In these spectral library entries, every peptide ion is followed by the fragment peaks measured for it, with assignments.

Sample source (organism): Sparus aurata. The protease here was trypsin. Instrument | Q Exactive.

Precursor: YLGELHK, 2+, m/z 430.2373
70.066 10
72.081 18
74.061 2
84.045 4 immonium E-H2O
84.081 9 immonium K-NH3
86.097 51 immonium L/I
91.055 2
101.071 2
102.055 2 immonium E
110.072 17 immonium H
119.049 3
120.081 4
129.102 9 y1-H2O
130.086 6 y1-NH3
136.076 100 immonium Y
143.118 2
147.113 9 y1
156.077 4
173.092 2
175.119 3
199.180 4
223.155 2 internal LH-CO
249.160 43 a2
251.150 5 internal LH
252.109 3
266.161 8 y2-H2O
277.155 5 b2
284.171 13 y2
301.186 2
315.700 2
397.255 4 y3
398.732 4
409.219 6
416.297 4
437.214 7 internal GELH
455.225 3
531.325 3
565.309 2 y5-H2O
583.319 23 y5
696.402 7 y6
Confidence in the match: 0.98

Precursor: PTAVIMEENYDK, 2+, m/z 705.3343
110.071 100
129.102 38 y1-H2O
130.086 17 y1-NH3
136.075 22 immonium Y
147.112 29 y1
169.133 28
171.112 79 a2
173.091 18 internal TA
181.096 67 b2-H2O
186.123 20
195.087 35
199.107 60 b2
232.111 15
248.160 18
252.133 80 b3-H2O
260.105 42
262.139 16 y2
270.144 96 b3
341.217 60 a4
361.152 30
369.212 70 b4
375.201 30
385.219 16
395.731 15
425.201 16 y3
525.312 17
535.289 15
539.243 29 y4
668.285 25 y5
764.334 26
790.453 61
797.327 31 y6
893.409 16
918.510 23
928.368 76 y7
1041.451 88 y8
1050.507 16
1140.520 33 y9
1211.557 45 y10
1312.604 26 y11
Confidence in the match: 0.99